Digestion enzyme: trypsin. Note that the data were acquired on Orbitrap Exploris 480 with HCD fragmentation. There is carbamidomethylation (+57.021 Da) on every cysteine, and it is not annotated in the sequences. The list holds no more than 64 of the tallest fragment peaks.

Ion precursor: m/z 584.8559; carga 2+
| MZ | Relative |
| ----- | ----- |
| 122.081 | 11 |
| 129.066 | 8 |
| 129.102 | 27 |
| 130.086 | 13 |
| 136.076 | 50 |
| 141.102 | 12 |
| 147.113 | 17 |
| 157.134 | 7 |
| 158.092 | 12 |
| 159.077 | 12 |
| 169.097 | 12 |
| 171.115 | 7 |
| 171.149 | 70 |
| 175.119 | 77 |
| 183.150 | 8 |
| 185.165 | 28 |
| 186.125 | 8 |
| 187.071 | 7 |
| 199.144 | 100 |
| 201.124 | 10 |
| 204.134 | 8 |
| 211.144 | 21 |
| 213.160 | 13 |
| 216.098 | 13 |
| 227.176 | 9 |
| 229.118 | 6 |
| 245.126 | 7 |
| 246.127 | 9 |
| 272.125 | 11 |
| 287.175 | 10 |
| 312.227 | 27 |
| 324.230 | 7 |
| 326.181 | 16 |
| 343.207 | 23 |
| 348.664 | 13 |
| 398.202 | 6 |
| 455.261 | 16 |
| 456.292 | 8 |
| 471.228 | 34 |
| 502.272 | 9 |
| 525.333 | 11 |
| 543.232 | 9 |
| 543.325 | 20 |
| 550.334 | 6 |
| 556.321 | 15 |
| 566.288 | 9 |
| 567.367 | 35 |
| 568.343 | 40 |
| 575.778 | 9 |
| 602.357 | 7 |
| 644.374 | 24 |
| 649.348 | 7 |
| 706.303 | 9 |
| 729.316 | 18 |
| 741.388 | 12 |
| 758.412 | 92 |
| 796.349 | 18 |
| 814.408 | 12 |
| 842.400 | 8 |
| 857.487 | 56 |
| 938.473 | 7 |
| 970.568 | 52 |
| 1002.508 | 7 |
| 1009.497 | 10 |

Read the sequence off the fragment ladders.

Neutral mass 1167.697 Da (precursor m/z 584.8559, 2+).

y series | from C-terminus | start H2O + H+ (19.018):
y1 175.119: +156.101 = R
y3 343.207: +168.088 = a gap, perhaps A + P
y4 456.292: +113.085 = L/I
y5 543.325: +87.033 = S
y6 644.374: +101.049 = T
y7 758.412: +114.038 = N
y8 857.487: +99.075 = V
y9 970.568: +113.081 = L/I
Remaining mass between the last y ion and MH+: 198.14 = perhaps V + V

Reading the b ions from the N-terminus, with a proton (1.007) as the start:
b2 199.144: +198.137 = perhaps V + V
b3 312.227: +113.083 = L/I
b5 525.333: +213.106 = a gap, perhaps G + R, or N + V

From these steps alone: [198.137 Da]LVNTSL[168.088 Da]R. L is written for L/I.

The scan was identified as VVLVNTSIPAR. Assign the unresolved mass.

- VV: calculated 198.137, observed 198.137
- PA: calculated 168.090, observed 168.088
Peptide mass: 1167.698 Da (calculated).

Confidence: high, 99%
Peaks accounted for: int(PA-CO) (141.102), y1-NH3 (158.092), int(PA) (169.097), a2 (171.149), y1 (175.119), int(IP-CO) (183.150), int(VL-CO) (185.165), b2 (199.144), int(SI) (201.124), int(IP) (211.144), int(VL) (213.160), int(NT) (216.098), b3 (312.227), y3-NH3 (326.181), y3 (343.207), y4 (456.292), b5 (525.333), y5 (543.325), y6 (644.374), y7-NH3 (741.388), y7 (758.412), y8 (857.487), y9 (970.568)